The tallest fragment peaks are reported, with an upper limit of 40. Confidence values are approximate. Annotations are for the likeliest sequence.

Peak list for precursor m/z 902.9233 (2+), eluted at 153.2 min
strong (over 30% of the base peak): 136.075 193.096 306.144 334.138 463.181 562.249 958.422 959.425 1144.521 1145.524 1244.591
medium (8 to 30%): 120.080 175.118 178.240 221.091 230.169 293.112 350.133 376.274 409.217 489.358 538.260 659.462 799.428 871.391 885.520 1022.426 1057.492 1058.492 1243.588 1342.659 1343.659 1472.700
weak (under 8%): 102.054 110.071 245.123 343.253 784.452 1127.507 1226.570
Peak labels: 463.181 is b4 | 334.138 is b3 | 136.075 is imm(Y) | 306.144 is a3 | 959.425 is y8 iso1 | 958.422 is y8 | 1144.521 is y10 | 562.249 is b5 | 193.096 is internal GY-CO | 350.133 is internal GYE | 871.391 is y7 | 221.091 is internal GY | 1243.588 is y11 | 120.080 is imm(F) | 293.112 is internal YE | 175.118 is y1 | 1057.492 is y9 | 538.260 is y4 | 409.217 is y3 | 1342.659 is y12 | 245.123 is y2-NH3 | 1226.570 is y11-NH3 | 102.054 is imm(E)
Interpretation: (+42.01)-AGYEVVSVSGFEEFSR, very strong, 99%
Molecular formula: C81H117N19O28
Calculated monoisotopic mass: 1803.8315 Da
Mass error: +0.3 ppm
Share of listed intensity explained: 69%
Bond coverage: 10 of 15
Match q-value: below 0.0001
From protein: Thioredoxin domain-containing protein 17 (TXNDC17, A0ABI8ADY3)
Position in protein: 2-17
Protein's organism: Felis catus
Neutral mass: 1803.832 Da
Residues whose order the peaks leave open: A1-Y3, G10-E12, F14-S15

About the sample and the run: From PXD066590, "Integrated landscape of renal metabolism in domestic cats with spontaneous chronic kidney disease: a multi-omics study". The specimen is from Felis catus. Conditions of this sample: material: kidney cortex. Digestion was done with trypsin. Which instrument? Orbitrap Fusion Lumos.